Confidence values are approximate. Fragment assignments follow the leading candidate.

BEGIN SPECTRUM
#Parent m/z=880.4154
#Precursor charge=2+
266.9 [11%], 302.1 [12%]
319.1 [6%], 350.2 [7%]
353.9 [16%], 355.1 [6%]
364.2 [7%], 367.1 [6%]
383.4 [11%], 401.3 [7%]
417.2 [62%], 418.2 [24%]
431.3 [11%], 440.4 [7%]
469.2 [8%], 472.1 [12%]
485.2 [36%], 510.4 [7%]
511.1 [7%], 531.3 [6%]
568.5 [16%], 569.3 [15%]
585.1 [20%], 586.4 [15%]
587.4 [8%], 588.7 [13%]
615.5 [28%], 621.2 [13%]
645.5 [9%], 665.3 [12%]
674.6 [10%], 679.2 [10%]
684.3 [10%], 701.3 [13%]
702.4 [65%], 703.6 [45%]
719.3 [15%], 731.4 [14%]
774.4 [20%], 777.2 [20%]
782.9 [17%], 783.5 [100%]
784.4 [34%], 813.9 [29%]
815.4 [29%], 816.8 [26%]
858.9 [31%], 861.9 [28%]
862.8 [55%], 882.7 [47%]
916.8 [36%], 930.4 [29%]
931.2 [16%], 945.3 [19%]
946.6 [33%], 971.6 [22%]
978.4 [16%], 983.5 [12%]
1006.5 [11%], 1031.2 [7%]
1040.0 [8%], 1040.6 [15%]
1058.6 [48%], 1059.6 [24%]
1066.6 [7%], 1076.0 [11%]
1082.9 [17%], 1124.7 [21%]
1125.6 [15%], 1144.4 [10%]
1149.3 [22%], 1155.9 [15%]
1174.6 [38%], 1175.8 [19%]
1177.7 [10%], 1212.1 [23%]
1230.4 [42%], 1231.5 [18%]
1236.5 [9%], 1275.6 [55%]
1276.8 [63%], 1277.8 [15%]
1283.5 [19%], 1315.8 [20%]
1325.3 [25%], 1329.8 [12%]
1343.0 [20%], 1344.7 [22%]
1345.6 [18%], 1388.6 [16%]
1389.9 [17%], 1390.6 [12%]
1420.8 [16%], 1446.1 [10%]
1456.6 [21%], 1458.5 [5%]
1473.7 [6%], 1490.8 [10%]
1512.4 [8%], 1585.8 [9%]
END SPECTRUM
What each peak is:
m/z 417.2: y3 +LER
m/z 702.4: y6 +DGI
m/z 815.4: y7 +I
m/z 930.4: y8 +D
m/z 1059.6: y9 +E
m/z 1174.6: y10 +D
m/z 1275.6: y11 +T
m/z 1388.6: y12 +I
m/z 485.2: b4
m/z 701.3: b6 +TD
m/z 945.3: b8 +ED
m/z 1058.6: b9 +I
m/z 1456.6: b13
m/z 1585.8: b14 +E
m/z 684.3: y6-H2O or b6-NH3
m/z 418.2: y3 isotope
m/z 1175.8: y10 isotope
Sequences that fit:
* [+26.0157]-ESEITDEDIDGILER (confidence 90%)
Matched intensity: 26%; Cleavages seen: 10 of 14; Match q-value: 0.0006; Protein: SWI/SNF-related matrix-associated actin-dependent regulator of chromatin subfamily A member 5 (SMARCA5, O60264); Position in protein: 666-680; Species: Homo sapiens

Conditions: Sample species: Homo sapiens. CHAPS lysis, anti-NRBP1/2 or IgG immunoprecipitation on Protein G Dynabeads, 4–12% Bis-Tris gel, in-gel trypsin digestion; nanoLC C18 on LTQ Orbitrap XL (TOP5) or Orbitrap Elite (TOP25), data-dependent acquisition. Sample conditions: strain: MCF-7; material: cells; extract: immunoprecipitate, in-gel trypsin digest. Cleaved with trypsin. Fragments were measured at unit resolution, so match them within 0.5 m/z.